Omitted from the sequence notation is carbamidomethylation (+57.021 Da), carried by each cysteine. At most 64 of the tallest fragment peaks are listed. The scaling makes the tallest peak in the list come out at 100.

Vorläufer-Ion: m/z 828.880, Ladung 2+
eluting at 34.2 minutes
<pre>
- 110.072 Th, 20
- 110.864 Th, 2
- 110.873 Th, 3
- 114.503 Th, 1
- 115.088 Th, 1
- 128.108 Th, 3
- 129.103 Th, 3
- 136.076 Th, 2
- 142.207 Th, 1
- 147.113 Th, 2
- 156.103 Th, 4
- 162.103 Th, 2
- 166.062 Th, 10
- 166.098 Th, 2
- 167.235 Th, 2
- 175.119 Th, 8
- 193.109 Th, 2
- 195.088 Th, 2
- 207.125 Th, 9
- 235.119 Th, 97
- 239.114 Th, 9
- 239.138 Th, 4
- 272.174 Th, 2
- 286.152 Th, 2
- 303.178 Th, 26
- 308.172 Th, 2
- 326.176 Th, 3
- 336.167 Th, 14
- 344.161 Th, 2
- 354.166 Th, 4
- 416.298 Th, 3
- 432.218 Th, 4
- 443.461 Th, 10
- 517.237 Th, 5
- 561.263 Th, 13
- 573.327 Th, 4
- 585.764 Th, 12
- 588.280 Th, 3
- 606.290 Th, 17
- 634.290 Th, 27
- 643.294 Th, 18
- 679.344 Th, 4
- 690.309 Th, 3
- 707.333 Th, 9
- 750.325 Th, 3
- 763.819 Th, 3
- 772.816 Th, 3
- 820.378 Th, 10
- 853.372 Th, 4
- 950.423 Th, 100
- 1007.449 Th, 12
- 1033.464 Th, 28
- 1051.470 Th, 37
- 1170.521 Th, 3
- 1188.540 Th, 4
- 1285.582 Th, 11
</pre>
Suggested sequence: (ac)-LTDPHTPYEEEQR
Certainty: 99%
Formula: C71H105N19O27
Matched intensity: 86%
Backbone bonds with an ion: 11 of 12
From protein: Interleukin-17 receptor A (IL17RA, Q96F46)
Residues: 775-787
Order not shown by the fragments: T2-D3
Matched peaks:
| m/z | ion |
|---|---|
| 110.072 | immonium H |
| 128.108 | a1 |
| 136.076 | immonium Y |
| 156.103 | b1 |
| 175.119 | y1 |
| 207.125 | internal-PH-CO |
| 235.119 | internal-PH |
| 239.114 | internal-HT |
| 239.138 | b2-H2O |
| 286.152 | y2-NH3 |
| 303.178 | y2 |
| 336.167 | internal-PHT |
| 354.166 | b6^2 |
| 432.218 | y3 |
| 517.237 | y8-H2O^2 |
| 561.263 | y4 |
| 585.764 | y9-H2O^2 |
| 588.280 | b5-H2O |
| 606.290 | b5 |
| 634.290 | y10-H2O^2 |
| 643.294 | y10^2 |
| 679.344 | a6 |
| 690.309 | y5 |
| 707.333 | b6 |
| 820.378 | prec-NH3^2 |
| 853.372 | y6 |
| 950.423 | y7 |
| 1033.464 | y8-H2O |
| 1051.470 | y8 |
| 1170.521 | y9-H2O |
| 1188.540 | y9 |
| 1285.582 | y10 |

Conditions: The sample comes from Homo sapiens. Fragmentation | HCD.